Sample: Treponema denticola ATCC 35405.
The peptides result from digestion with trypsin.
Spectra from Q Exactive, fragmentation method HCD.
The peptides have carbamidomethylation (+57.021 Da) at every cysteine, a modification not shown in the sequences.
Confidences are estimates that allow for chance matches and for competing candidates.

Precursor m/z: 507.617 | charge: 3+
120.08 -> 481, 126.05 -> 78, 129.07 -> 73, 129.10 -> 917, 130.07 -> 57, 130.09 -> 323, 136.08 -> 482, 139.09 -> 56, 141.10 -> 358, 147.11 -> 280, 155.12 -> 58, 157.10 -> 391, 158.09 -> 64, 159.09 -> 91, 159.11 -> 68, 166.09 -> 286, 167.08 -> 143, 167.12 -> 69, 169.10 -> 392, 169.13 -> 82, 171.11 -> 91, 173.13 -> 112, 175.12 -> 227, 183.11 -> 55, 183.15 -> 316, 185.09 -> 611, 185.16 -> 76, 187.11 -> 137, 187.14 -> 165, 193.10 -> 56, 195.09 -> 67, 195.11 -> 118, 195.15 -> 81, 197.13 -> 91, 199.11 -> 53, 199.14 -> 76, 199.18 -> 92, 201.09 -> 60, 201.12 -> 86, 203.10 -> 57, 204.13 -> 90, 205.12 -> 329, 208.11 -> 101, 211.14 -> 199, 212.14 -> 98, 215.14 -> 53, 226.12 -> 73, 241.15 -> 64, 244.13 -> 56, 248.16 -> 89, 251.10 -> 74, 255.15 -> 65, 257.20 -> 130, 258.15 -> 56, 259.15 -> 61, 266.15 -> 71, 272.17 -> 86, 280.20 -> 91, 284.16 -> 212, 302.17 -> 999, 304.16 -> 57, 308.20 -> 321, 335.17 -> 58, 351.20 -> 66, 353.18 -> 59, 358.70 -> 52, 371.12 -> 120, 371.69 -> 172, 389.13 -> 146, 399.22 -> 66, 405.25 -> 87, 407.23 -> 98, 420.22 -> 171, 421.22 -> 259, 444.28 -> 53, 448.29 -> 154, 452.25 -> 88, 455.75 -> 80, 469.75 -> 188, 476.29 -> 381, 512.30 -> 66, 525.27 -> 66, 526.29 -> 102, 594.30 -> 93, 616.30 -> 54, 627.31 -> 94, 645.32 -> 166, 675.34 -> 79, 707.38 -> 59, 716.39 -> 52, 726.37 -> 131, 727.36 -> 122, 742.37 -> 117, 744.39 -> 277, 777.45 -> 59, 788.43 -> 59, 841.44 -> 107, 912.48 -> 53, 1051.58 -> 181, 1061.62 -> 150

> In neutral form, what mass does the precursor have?
Using (m/z − 1.00728) × 3, the mass is 1519.829 Da.

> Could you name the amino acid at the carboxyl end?
It is valine (V).

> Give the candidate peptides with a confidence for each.
KKN[+0.9840]GTDVPPIPAPSV
Confidence: probable, 90%

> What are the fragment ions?
mz,ion
129.10,b2^2
187.11,y2-H2O
205.12,y2
257.20,b2
266.15,int(PAP)
284.16,y3-H2O
302.17,y3
308.20,int(PPI)
353.18,int(PAPS)
389.13,int(N[+0.9840]GTD)
405.25,int(PPIP)
421.22,b8^2
452.25,y5-H2O
469.75,b9^2
476.29,int(PPIPA)
526.29,b10^2
627.31,b6-H2O
645.32,b6
716.39,a7
726.37,b7-H2O
727.36,b7-NH3
744.39,b7
777.45,y8
841.44,b8
1051.58,b10

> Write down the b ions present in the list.
b2, b6, b7, b8, b9 and b10.